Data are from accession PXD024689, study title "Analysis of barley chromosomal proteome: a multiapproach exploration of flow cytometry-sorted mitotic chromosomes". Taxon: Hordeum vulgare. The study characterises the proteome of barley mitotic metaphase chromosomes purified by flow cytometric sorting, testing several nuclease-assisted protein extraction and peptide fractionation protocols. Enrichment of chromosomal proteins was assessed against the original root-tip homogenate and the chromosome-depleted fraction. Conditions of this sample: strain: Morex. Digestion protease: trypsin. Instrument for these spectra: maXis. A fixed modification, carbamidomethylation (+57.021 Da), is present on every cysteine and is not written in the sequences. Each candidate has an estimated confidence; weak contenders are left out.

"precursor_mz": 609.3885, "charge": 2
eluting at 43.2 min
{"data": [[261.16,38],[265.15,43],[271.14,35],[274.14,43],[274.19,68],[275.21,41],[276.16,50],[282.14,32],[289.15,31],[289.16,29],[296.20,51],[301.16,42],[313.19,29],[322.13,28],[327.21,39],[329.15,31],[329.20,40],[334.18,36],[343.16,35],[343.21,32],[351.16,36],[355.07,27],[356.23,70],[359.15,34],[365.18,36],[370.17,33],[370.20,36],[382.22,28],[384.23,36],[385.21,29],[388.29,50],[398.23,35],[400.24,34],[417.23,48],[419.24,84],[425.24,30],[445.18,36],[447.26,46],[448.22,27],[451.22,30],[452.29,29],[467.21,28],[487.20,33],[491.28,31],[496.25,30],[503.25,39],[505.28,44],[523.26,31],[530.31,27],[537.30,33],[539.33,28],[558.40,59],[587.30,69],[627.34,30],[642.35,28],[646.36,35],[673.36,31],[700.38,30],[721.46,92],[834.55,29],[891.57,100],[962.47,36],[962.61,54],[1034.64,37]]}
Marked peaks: y2 (275.21); y3 (388.29); y5 (558.40); y6 (721.46); y7 (834.55); y8 (891.57); y9 (962.61); b4 (327.21); b5 (384.23); a5 (356.23); AAGI internal (313.19); IYGI internal (447.26)
First choice: LAAAGIYGILKK, probability 99%
Elemental formula: C58H100N14O14
Theoretical neutral mass: 1216.7543 Da
Observed mass: 1216.762 Da